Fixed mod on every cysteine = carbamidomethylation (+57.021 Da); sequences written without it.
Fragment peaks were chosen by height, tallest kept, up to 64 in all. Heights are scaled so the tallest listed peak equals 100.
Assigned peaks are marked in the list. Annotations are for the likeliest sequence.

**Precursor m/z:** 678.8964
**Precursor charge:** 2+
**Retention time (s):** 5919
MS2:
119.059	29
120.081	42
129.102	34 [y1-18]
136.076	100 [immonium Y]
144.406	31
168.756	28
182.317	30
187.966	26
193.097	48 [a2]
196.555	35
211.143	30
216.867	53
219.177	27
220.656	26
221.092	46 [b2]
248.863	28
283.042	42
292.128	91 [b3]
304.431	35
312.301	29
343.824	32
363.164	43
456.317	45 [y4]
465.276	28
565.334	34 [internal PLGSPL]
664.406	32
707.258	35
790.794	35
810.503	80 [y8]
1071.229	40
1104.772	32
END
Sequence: GYAIAAPLGSPLVK
Posterior probability: 90%
PTMs: none | Elemental formula: C64H105N15O17 | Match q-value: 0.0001 | Protein: Glutamate receptor (si:ch211-251b21.1, A0A671XX64) | Residues: 338-351 | Measured neutral mass: 1355.778 Da | Order not shown by the fragments: G1-Y2, I4-A6, P7-S10, P11-K14

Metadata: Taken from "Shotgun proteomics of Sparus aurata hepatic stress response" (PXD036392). Sample: Sparus aurata. Conditions of this sample: material: liver; trial: overcrowding; time: 54 days. Digestion enzyme: trypsin. Mass spectrometer used: Q Exactive.